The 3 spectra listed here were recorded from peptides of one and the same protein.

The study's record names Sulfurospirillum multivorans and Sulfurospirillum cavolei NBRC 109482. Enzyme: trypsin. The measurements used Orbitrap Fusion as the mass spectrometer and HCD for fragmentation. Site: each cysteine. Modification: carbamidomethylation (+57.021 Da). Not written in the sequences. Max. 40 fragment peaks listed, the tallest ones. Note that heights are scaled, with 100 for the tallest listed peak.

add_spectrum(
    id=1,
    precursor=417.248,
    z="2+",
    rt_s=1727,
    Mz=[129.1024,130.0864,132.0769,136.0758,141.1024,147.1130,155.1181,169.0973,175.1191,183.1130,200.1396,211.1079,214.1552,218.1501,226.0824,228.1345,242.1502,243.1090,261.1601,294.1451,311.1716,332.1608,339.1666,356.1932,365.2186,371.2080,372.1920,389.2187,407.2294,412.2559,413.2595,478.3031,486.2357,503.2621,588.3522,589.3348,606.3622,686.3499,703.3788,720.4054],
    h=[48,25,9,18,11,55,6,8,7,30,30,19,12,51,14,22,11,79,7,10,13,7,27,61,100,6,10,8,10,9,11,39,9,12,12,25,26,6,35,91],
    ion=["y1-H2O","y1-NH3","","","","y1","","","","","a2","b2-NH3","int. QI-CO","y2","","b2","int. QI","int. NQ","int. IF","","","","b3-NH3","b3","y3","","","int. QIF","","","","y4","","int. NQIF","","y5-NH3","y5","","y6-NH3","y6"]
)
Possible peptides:
1. INQIFAK	firm, 99%

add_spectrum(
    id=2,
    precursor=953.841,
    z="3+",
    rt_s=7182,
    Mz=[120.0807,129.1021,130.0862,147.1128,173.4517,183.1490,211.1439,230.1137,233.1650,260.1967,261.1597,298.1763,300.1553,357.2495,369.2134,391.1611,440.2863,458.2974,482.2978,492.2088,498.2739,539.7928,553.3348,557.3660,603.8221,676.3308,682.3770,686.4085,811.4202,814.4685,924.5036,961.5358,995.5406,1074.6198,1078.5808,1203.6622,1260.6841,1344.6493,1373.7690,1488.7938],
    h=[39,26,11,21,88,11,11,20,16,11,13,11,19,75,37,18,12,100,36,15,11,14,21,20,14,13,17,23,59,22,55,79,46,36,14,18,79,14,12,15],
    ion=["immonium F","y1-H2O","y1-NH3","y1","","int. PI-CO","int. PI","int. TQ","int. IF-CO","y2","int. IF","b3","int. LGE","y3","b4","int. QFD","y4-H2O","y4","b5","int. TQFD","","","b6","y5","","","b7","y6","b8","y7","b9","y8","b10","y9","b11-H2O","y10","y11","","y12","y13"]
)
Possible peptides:
1. SPIAIAEEIATQFDLGEIFQEVTPIK	firm, 99%

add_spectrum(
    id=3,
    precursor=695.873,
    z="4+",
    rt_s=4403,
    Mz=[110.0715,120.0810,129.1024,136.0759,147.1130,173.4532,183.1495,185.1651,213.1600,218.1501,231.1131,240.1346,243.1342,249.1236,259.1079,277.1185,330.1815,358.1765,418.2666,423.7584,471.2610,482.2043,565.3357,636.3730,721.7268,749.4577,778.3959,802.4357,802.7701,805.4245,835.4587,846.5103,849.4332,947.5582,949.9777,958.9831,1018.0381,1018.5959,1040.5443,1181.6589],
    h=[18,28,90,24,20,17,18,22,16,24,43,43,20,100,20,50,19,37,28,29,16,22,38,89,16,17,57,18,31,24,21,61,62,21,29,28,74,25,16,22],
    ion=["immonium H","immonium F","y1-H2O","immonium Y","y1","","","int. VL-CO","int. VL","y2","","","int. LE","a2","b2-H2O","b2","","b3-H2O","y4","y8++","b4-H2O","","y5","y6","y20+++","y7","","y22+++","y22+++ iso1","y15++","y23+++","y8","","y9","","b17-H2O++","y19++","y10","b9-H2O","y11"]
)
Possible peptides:
1. EFVLEKPTNLSFGHYATPIAFSLAK	firm, 99%

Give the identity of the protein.
Arginine--tRNA ligase (argS, A0AA86AJU2, Sulfurospirillum multivorans).

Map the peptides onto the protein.
EFVLEKPTNLSFGHYATPIAFSLAK (16-40), SPIAIAEEIATQFDLGEIFQEVTPIK (45-70), INQIFAK (421-427).

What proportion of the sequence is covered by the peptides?
Together they cover 58 out of 528 residues (11%).